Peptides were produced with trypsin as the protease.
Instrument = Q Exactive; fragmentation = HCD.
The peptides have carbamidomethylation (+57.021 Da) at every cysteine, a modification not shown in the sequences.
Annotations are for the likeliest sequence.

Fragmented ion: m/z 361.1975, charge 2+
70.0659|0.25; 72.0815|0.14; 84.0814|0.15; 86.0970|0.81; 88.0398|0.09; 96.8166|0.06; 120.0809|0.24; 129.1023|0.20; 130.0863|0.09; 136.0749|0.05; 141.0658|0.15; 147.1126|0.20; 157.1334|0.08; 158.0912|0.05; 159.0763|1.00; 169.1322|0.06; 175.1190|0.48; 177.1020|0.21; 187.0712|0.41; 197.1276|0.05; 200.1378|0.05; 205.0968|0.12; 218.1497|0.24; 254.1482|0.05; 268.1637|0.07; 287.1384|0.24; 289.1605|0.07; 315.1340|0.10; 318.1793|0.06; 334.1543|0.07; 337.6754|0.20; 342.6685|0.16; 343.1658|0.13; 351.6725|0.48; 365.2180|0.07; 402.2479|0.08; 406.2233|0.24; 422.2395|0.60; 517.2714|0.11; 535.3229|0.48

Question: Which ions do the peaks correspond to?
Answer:
* 84.08 = imm K-NH3
* 86.10 = imm L/I
* 88.04 = a1
* 120.08 = imm F
* 129.10 = y1-H2O
* 130.09 = y1-NH3
* 147.11 = y1
* 159.08 = a2
* 177.10 = internal GF-CO
* 187.07 = b2
* 200.14 = y2-H2O
* 205.10 = internal GF
* 218.15 = y2
* 268.16 = y5²⁺
* 318.18 = internal LGF
* 365.22 = y3
* 422.24 = y4
* 535.32 = y5

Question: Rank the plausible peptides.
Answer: DALGFAK
How sure: very high
Other contenders: none in contention

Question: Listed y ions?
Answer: y1, y2, y3, y4 and y5.